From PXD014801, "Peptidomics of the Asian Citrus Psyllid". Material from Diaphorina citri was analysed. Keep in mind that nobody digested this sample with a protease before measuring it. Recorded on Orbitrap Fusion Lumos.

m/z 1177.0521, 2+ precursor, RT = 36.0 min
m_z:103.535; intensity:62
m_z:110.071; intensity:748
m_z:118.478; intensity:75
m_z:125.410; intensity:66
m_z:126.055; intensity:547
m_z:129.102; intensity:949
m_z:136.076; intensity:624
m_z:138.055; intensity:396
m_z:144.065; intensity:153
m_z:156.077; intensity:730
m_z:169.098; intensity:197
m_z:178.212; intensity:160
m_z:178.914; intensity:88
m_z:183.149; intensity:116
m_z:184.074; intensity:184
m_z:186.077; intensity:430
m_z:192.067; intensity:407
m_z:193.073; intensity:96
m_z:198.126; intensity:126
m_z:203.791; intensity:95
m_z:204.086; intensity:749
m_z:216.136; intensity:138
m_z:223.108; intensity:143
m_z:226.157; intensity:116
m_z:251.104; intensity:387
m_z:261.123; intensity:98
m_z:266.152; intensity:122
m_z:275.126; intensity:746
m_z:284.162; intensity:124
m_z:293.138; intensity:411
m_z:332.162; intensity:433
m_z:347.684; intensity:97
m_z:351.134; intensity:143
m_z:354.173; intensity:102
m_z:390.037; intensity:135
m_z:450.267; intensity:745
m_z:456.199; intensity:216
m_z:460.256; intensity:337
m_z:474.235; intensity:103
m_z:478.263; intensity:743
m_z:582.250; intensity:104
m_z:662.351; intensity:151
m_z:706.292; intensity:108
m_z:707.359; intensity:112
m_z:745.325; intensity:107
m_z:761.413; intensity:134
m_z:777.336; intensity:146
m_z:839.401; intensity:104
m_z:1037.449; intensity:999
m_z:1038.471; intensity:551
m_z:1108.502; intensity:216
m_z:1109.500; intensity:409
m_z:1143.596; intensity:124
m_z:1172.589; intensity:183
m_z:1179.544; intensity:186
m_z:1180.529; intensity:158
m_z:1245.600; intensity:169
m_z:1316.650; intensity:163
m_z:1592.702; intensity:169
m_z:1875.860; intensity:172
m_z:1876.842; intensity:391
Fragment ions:
110.071 Imm-H
136.076 Imm-Y
156.077 y(1)
198.126 b(2)-18
216.136 b(2)
266.152 internal-VPS-18
275.126 y(2)-18
284.162 internal-VPS
293.138 y(2)
332.162 internal-APY
456.199 y(3)
460.256 b(4)-18
478.263 b(4)
662.351 b(6)
706.292 y(5)
707.359 b(13)^2+
745.325 internal-PYASYY
761.413 b(7)
777.336 y(6)
1037.449 y(8)
1108.502 y(9)
1179.544 y(10)
1245.600 b(11)
1316.650 b(12)
1592.702 y(13)
1875.860 y(16)
Likeliest peptide: KSYVPSVYSYAAPYASYYHH, 99%
PTMs: none; Elemental formula: C113H149N25O31; Monoisotopic mass: 2352.0851 Da; Precursor error: +1.9 ppm; Intensity explained: 48%; Taxon: Diaphorina citri